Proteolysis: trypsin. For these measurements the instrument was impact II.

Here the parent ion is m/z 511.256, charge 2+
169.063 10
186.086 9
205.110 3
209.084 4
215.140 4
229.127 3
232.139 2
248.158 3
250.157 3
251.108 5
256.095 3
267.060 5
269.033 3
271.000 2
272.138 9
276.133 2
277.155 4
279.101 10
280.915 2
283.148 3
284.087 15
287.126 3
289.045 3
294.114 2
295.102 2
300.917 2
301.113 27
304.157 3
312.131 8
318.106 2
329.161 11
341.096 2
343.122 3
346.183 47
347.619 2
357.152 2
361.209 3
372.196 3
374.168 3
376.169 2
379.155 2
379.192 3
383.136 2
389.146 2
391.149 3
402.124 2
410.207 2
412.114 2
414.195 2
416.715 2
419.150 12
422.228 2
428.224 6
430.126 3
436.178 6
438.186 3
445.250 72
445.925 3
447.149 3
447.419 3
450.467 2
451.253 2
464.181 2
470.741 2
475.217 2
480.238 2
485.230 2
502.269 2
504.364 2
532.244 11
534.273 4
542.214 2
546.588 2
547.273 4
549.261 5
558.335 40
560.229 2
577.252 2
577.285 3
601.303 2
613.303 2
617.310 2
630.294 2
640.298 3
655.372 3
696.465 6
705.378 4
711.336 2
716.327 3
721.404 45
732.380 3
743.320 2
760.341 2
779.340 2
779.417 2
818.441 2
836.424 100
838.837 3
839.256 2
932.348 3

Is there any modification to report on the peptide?
No, none.

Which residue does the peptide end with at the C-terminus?
R, arginine.

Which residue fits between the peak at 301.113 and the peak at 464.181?
Subtraction gives 163.068, which matches the residue mass of tyrosine (Y) (163.063).

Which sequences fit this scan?
GQDYLVGNR - secure

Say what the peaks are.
{"y3": 346.183, "y4": 445.250, "y5": 558.335, "y6": 721.404, "y7": 836.424, "b2": 186.086, "b3": 301.113, "b4": 464.181, "b5": 577.252, "y2-17": 272.138, "y3-17": 329.161, "y4-17": 428.224, "y7-17^2+": 410.207, "b2-17": 169.063, "b3-17": 284.087, "b4-17": 447.149, "b5-17": 560.229, "b7-17": 716.327, "a4": 436.178, "a5": 549.261, "int. YL": 277.155}

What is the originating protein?
Glutathione S-transferase alpha-1 (Gsta1, P00502), residues 144 to 152; number of other genes with the same peptide: 4.

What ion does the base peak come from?
At m/z 836.424: y7, corresponding to the last 7 residues (DYLVGNR), charge 1+.